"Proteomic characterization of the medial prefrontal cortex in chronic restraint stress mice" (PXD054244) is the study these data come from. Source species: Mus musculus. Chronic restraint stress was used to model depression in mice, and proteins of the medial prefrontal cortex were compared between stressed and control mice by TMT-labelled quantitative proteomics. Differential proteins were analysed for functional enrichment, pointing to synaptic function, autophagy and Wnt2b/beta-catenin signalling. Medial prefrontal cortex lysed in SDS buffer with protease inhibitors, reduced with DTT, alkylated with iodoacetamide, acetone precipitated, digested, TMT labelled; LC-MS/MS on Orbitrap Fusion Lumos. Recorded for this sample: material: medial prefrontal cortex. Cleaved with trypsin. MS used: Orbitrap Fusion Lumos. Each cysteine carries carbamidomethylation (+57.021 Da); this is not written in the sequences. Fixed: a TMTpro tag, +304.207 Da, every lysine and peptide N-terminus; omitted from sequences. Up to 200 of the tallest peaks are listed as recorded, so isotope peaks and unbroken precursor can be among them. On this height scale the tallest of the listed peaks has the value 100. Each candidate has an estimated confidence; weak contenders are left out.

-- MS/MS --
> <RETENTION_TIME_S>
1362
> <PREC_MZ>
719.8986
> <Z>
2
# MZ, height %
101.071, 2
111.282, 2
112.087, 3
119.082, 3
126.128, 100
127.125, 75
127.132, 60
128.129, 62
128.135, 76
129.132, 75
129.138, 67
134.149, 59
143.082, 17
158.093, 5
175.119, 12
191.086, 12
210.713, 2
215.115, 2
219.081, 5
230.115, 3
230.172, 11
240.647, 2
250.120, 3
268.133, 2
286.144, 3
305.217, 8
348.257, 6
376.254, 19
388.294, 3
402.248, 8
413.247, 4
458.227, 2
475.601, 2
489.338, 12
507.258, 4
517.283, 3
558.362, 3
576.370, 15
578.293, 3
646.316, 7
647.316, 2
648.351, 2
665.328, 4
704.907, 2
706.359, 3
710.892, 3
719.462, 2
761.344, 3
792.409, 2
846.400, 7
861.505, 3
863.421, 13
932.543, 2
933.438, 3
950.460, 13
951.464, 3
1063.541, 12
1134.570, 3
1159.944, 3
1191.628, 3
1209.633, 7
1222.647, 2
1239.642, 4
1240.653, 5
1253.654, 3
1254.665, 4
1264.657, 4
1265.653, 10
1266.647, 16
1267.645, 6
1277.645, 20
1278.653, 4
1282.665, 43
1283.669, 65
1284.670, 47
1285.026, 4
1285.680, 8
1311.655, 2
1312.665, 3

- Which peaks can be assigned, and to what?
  [(175.119, "y1"), (507.258, "y5"), (578.293, "y6"), (665.328, "y7"), (863.421, "y9"), (950.460, "y10"), (1063.541, "y11"), (376.254, "b1"), (489.338, "b2"), (576.370, "b3"), (861.505, "b6"), (932.543, "b7"), (158.093, "y1-NH3"), (215.115, "y2-NH3"), (846.400, "y9-NH3"), (933.438, "y10-NH3"), (558.362, "b3-H2O"), (348.257, "a1"), (710.892, "prec-H2O++"), (458.227, "int. PTSAT"), (112.087, "R-NH3 immonium"), (305.217, "tag ion"), (126.128, "tag reporter"), (127.125, "tag reporter"), (127.132, "tag reporter"), (128.129, "tag reporter"), (128.135, "tag reporter"), (129.132, "tag reporter"), (129.138, "tag reporter"), (134.149, "tag reporter"), (951.464, "y10 isotope")]

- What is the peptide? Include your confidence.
  AISPTSATSSGR
Est. probability: 0.99

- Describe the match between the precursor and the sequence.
  Error in ppm: +5.4 (calculated m/z 719.8947).

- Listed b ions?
  b1, b2, b3, b6 and b7.

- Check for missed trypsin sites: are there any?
  No site was missed.